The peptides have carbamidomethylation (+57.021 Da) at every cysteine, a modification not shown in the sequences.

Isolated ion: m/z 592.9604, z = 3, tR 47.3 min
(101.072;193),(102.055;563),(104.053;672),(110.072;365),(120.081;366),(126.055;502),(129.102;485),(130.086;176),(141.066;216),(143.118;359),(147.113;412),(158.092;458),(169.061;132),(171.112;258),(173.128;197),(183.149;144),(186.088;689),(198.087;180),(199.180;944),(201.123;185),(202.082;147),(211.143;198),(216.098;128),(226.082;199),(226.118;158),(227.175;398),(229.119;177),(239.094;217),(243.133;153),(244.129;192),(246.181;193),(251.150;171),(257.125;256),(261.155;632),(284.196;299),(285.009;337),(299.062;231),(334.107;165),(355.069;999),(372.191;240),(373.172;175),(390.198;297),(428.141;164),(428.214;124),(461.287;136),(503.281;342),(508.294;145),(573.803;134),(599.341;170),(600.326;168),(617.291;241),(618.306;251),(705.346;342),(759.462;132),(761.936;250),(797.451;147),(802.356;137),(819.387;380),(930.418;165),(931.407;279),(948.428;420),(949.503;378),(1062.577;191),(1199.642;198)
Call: ILGISDMVENSDLENK (0.99)
Modifications: none; Monoisotopic mass: 1775.8611 Da; Intensity explained: 44%; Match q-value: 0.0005
Peak annotations: 102.055 imm(E), 104.053 imm(M), 129.102 y1-H2O, 130.086 y1-NH3, 147.113 y1, 199.180 a2, 227.175 b2, 244.129 y2-NH3, 261.155 y2, 284.196 b3, 334.107 int(SDM), 372.191 y3-H2O, 373.172 y3-NH3, 390.198 y3, 503.281 y4, 599.341 b6, 618.306 y5, 705.346 y6, 802.356 y7-NH3, 819.387 y7, 930.418 y8-H2O, 931.407 y8-NH3, 948.428 y8

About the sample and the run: The peptides result from digestion with trypsin. Note that the data were acquired on Q Exactive HF with HCD fragmentation.